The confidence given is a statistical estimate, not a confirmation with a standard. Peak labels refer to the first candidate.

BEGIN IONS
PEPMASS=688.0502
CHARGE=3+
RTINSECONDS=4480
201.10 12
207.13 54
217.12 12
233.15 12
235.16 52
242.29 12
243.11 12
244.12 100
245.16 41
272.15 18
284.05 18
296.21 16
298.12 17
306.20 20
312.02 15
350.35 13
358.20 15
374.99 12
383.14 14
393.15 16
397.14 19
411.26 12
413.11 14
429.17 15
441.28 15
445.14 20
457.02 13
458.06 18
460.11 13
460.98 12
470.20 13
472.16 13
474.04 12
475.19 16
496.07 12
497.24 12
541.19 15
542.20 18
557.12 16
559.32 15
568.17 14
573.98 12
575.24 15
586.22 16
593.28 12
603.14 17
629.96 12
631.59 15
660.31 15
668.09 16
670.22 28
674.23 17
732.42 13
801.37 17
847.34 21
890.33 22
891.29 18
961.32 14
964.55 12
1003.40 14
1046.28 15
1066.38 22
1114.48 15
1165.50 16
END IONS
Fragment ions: y2 +PK (244.12), y6 (674.23), y8 +SE (890.33), y9 +I (1003.40), b2 +SF (235.16), b3 +A (306.20), b4 +S (393.15), b6 +PL (603.14), b8 +PF (847.34), y4-NH3 (397.14), b4-H2O (374.99), a2 (207.13)
Possible identities: {"SFASPLPFIVISELM(+15.99)GIPK": "99%"}
Chemical formula: C98H156N20O26S | Mass error: +3.3 ppm | Backbone bonds with an ion: 9 of 18 | Protein match: Polyketide biosynthesis cytochrome P450 PksS (pksS, O31785) | Species: Bacillus subtilis | Neutral mass: 2061.129 Da | Residues the ladder does not order: S1-F2, P5-L6, P7-F8, I9-V10, S12-E13, L14-I17, P18-K19

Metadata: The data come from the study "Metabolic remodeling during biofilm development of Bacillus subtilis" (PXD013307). Sample organism: Bacillus subtilis subsp. subtilis NCIB 3610 = ATCC 6051 = DSM 10. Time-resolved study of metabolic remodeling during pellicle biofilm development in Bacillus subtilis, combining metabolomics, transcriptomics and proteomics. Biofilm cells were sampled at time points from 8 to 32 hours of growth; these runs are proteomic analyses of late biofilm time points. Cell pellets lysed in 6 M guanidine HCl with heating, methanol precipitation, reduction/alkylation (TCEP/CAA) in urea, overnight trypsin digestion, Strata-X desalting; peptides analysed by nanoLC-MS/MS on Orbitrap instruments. Conditions of this sample: strain: NCIB 3610; material: pellicle biofilm cells; time: 28 h. The sample was digested using trypsin. MS/MS fragmentation: HCD. The fragment scans are low resolution (about ±0.5 m/z).